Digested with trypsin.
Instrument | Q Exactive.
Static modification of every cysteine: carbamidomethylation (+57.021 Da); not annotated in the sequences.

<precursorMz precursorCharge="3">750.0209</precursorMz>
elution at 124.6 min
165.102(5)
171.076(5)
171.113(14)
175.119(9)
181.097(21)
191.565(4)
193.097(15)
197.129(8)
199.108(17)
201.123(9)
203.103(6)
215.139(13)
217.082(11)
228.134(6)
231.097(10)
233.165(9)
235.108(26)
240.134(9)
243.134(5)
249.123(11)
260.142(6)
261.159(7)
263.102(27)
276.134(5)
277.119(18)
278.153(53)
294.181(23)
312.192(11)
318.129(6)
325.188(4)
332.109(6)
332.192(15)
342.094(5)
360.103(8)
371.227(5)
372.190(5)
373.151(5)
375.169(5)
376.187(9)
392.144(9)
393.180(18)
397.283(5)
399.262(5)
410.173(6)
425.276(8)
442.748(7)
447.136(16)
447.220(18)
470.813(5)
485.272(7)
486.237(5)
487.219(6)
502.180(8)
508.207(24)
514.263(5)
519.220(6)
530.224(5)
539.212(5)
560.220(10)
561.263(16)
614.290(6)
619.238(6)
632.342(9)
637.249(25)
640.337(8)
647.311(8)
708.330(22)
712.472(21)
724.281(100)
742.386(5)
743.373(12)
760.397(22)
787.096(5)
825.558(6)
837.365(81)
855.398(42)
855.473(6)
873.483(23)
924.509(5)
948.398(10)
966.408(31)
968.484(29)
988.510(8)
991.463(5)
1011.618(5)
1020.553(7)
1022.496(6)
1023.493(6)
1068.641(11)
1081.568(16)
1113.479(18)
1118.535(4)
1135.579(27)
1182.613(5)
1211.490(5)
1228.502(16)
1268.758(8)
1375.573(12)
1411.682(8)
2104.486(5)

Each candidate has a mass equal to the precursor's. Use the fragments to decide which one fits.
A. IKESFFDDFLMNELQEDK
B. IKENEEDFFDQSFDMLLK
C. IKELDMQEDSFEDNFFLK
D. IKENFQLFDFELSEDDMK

Answer: D, IKENFQLFDFELSEDDMK. Matched fragment ions of the b and y series: 1 for A, 2 for B, 1 for C and 18 for D.

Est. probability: 0.99
Fragment matches:
201.123	internal-LS
215.139	internal-EL-CO
217.082	internal-SE
233.165	internal-LF-CO
235.108	internal-FD-CO
243.134	internal-EL
249.123	internal-FE-CO
260.142	y2-H2O+
261.159	internal-LF
263.102	internal-FD
276.134	internal-FQ
277.119	internal-FE
278.153	y2+
332.109	internal-SED
342.094	internal-EDD-H2O
360.103	internal-EDD
371.227	b3+
372.190	b6-NH3++
375.169	y3-H2O+
376.187	internal-LFD
392.144	internal-DFE
393.180	y3+
410.173	internal-FDF
447.136	internal-SEDD
485.272	b4+
508.207	y4+
519.220	internal-ENFQ
539.212	internal-FDFE
619.238	y5-H2O+
632.342	b5+
637.249	y5+
724.281	y6+
742.386	b6-H2O+
743.373	b6-NH3+
760.397	b6+
837.365	y7+
855.473	b7-H2O+
873.483	b7+
948.398	y8-H2O+
966.408	y8+
1020.553	b8+
1113.479	y9+
1135.579	b9+
1228.502	y10+
1375.573	y11+
1411.682	b11+